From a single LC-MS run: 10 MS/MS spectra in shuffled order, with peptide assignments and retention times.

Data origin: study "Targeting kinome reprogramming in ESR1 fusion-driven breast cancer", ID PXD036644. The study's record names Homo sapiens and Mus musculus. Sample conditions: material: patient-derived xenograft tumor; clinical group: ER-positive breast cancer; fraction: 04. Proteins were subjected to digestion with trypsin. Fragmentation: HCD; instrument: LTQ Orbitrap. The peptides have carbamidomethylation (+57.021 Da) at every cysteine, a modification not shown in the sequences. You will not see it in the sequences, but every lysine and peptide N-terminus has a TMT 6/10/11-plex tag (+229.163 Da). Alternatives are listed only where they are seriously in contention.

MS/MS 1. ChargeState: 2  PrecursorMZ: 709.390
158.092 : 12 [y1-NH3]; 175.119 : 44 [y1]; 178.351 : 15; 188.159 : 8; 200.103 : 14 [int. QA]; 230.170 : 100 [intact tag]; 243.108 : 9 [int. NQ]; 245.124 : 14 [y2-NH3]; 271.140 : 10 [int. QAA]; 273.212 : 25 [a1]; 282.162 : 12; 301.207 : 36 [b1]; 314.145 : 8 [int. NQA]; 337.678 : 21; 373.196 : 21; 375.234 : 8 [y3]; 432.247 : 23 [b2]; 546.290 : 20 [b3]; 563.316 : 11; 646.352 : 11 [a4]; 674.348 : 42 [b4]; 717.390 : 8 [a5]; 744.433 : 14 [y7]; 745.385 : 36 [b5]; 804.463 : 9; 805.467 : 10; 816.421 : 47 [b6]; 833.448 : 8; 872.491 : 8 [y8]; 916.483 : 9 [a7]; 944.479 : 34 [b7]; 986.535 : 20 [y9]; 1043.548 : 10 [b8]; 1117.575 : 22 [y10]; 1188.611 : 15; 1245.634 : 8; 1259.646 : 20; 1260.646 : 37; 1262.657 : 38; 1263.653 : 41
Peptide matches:
* AMNQAAQVLSR (almost certain, 99%)
tR = 46.8 min

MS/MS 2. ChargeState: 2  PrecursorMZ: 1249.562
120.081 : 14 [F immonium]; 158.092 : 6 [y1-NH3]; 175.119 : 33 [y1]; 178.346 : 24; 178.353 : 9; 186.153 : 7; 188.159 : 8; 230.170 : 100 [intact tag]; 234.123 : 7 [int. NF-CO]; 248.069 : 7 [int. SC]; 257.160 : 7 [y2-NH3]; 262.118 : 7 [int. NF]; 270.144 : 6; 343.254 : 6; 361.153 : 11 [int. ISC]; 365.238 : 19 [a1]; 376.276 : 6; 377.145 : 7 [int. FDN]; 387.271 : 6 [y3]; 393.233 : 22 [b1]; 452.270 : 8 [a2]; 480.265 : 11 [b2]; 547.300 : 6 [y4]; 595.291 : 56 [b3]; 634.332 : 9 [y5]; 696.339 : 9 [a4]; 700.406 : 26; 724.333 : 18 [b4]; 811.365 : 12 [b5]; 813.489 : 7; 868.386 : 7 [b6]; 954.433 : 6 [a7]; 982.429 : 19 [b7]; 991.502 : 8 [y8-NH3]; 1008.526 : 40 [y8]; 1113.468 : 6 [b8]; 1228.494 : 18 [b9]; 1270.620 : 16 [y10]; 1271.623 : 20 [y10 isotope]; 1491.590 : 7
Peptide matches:
* YSDESGNMDFDNFISCLVR (almost certain, 99%)
tR = 99.7 min

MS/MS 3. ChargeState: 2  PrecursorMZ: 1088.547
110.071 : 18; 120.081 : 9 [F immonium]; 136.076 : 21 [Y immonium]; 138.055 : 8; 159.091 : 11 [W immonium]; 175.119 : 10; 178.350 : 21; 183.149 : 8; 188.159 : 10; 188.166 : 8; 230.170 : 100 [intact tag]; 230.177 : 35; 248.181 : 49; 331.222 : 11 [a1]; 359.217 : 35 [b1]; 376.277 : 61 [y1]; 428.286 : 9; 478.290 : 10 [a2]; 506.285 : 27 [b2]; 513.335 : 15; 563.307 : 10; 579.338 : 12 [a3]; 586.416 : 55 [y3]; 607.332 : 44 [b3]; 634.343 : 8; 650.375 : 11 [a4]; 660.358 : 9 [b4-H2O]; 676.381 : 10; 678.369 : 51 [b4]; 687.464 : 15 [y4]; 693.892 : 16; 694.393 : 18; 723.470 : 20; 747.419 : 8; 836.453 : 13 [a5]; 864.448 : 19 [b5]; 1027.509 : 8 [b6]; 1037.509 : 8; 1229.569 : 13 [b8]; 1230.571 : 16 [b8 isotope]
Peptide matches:
* EFTAWYSDMETPLK (highly likely, 90%)
tR = 90.8 min

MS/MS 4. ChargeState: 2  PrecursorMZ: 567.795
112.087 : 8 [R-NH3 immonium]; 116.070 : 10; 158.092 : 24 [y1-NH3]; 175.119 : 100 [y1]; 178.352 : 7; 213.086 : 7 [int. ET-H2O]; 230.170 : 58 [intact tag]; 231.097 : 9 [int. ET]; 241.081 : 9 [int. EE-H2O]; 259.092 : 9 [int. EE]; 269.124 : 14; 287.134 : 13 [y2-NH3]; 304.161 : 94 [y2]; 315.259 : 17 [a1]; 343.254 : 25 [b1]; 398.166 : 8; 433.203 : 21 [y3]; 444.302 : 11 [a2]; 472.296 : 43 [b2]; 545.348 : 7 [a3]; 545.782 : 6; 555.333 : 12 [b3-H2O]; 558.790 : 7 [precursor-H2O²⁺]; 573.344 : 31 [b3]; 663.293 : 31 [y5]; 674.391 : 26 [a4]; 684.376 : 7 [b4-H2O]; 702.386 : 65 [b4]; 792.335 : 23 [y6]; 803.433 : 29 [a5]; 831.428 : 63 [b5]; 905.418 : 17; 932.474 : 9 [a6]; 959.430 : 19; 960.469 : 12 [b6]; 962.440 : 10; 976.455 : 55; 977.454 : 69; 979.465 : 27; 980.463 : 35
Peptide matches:
* LETEEER (almost certain, 99%)
tR = 29.6 min

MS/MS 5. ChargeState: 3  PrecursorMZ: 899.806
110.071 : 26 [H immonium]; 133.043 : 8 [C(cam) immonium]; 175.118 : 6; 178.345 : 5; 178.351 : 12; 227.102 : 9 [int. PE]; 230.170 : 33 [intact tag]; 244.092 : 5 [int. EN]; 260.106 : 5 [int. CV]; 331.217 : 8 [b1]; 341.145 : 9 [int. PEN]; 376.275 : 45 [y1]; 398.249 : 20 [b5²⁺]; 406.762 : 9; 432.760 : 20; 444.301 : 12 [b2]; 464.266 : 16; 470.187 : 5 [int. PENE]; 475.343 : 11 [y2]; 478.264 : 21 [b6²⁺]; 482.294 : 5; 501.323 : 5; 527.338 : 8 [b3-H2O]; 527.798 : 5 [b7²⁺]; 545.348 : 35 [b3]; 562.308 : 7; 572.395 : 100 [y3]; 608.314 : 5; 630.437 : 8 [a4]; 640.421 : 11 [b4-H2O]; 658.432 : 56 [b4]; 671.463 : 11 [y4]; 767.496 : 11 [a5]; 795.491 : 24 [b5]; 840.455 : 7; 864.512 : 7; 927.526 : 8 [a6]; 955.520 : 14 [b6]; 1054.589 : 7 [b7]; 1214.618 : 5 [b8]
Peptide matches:
* TLTLHCVCPENEGSAQVPVK (almost certain, 99%)
tR = 60.1 min

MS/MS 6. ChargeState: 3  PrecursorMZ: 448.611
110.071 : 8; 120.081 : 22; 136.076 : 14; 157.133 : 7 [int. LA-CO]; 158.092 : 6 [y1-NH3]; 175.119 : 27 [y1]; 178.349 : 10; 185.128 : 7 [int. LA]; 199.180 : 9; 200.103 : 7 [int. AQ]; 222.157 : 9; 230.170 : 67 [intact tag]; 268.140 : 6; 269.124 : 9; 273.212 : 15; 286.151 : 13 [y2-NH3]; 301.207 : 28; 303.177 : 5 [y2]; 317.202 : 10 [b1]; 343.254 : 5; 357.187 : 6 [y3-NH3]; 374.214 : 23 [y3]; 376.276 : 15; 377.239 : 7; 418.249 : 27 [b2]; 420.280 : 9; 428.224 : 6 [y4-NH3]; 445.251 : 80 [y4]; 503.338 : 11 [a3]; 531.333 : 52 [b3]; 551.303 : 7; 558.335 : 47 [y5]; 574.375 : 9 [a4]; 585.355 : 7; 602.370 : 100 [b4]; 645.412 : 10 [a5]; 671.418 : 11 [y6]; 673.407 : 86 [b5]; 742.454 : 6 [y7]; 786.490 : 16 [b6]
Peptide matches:
* STLAALIAAQR (almost certain, 99%)
tR = 73.0 min

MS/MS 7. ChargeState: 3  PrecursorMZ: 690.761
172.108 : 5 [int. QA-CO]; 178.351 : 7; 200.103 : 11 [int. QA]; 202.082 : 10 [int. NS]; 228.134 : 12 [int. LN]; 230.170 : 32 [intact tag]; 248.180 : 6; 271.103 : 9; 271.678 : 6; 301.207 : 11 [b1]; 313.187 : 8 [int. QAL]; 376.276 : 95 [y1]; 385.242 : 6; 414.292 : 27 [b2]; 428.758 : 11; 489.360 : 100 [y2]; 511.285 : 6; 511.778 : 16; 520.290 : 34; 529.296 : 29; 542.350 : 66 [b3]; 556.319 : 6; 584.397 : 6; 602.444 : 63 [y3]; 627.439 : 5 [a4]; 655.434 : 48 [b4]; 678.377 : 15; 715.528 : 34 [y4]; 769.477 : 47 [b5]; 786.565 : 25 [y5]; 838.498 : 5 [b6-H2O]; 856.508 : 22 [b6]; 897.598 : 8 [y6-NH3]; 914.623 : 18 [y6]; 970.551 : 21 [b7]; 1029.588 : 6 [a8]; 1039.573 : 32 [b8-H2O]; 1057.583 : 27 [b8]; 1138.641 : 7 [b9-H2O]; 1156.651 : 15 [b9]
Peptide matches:
* AIQLNSNSVQALLLK (almost certain, 99%)
tR = 95.9 min

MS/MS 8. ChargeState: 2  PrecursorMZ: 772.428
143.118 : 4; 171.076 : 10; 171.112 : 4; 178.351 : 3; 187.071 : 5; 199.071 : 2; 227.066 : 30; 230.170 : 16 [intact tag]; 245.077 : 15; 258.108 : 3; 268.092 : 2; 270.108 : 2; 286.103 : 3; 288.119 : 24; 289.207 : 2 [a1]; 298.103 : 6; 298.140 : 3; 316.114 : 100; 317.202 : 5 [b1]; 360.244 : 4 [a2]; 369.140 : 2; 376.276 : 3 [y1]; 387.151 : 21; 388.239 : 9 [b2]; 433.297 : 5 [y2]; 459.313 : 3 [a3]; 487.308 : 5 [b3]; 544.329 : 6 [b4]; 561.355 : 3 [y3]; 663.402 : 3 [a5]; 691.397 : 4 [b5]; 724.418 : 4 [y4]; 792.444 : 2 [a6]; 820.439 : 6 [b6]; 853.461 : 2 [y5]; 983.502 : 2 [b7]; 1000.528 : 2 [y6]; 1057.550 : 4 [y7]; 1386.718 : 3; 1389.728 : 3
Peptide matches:
* SAVGFEYQGK (almost certain, 99%)
tR = 50.0 min

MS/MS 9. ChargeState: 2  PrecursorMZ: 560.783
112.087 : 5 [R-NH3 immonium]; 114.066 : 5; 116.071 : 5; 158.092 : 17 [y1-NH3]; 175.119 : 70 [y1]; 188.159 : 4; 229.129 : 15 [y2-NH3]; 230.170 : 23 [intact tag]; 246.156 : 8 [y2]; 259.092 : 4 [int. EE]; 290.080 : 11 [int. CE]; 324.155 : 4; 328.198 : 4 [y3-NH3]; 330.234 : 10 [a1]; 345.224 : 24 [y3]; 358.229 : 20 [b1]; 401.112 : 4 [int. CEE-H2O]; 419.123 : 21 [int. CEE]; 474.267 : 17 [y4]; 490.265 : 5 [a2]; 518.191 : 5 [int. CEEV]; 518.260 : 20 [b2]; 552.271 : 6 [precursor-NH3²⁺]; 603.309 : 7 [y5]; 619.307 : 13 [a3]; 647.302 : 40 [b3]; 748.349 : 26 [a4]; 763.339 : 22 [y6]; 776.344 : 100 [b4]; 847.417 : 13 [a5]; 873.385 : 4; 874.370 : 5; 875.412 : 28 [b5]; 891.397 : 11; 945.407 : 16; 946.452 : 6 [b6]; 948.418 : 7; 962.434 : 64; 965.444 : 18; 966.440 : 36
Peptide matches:
* QCEEVAR (almost certain, 99%)
tR = 23.5 min

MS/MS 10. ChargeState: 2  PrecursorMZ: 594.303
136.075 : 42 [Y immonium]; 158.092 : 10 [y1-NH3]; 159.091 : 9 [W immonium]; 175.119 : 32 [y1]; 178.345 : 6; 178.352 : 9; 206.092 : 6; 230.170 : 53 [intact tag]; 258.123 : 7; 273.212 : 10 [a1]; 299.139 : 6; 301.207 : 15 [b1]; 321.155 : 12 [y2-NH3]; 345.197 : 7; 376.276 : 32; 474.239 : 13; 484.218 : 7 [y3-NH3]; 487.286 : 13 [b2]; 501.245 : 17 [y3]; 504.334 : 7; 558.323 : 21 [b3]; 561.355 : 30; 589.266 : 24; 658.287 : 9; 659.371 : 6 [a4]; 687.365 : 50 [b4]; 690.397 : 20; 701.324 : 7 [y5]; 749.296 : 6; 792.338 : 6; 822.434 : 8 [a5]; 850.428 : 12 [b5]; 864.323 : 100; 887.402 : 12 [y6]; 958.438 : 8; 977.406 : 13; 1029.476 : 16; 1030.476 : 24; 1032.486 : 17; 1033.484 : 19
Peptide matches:
* AWAEYYR (almost certain, 99%)
tR = 51.1 min